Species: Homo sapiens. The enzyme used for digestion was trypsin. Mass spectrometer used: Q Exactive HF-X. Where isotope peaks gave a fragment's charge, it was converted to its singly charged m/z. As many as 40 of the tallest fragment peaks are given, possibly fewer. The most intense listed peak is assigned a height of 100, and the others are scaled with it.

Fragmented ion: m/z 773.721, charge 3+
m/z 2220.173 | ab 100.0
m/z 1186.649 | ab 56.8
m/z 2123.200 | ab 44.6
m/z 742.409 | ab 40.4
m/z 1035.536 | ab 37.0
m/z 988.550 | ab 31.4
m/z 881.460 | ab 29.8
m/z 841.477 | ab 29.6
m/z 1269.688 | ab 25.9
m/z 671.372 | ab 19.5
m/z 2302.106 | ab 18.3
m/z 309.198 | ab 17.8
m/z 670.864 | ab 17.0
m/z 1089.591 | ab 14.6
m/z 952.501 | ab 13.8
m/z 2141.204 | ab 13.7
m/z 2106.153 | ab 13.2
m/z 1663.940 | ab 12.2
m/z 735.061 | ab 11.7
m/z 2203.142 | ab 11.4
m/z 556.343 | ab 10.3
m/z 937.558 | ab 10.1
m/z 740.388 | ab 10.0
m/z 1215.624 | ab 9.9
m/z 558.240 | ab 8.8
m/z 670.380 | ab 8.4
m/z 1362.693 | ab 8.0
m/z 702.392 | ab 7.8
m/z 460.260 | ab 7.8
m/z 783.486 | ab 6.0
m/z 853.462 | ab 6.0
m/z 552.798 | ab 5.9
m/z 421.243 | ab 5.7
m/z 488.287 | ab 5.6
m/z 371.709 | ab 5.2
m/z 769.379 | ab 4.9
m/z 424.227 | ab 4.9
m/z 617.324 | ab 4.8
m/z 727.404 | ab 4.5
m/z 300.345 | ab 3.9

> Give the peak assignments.
309.198 -> y3 | 424.227 -> y4 | 556.343 -> y5 | 671.372 -> y6 | 742.409 -> y7 | 371.709 -> y7++ | 841.477 -> y8 | 421.243 -> y8++ | 988.550 -> y9 | 1089.591 -> y10 | 1186.649 -> y11 | 558.240 -> b4 | 881.460 -> b7 | 952.501 -> b8 | 1269.688 -> y12-H3PO4 | 670.864 -> y13-H3PO4++ | 727.404 -> y14-H3PO4++ | 1663.940 -> y16-H3PO4 | 2106.153 -> y19-H3PO4 | 460.260 -> b4-H3PO4 | 783.486 -> b7-H3PO4 | 1035.536 -> b9-H3PO4 | 617.324 -> b11-H3PO4++ | 740.388 -> b13-H3PO4++ | 853.462 -> a7

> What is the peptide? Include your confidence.
DLR(+6.02)S(+79.97)PLIAT(+79.97)PTFVADK(+4.03)DGAR(+6.02)
Confidence in the match: 99%

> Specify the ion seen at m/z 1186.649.
Assignment for m/z 1186.649: y11, i.e. the last 11 residues (PTFVADKDGAR), charge 1+.

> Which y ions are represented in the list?
y3, y4, y5, y6, y7, y8, y9, y10 and y11.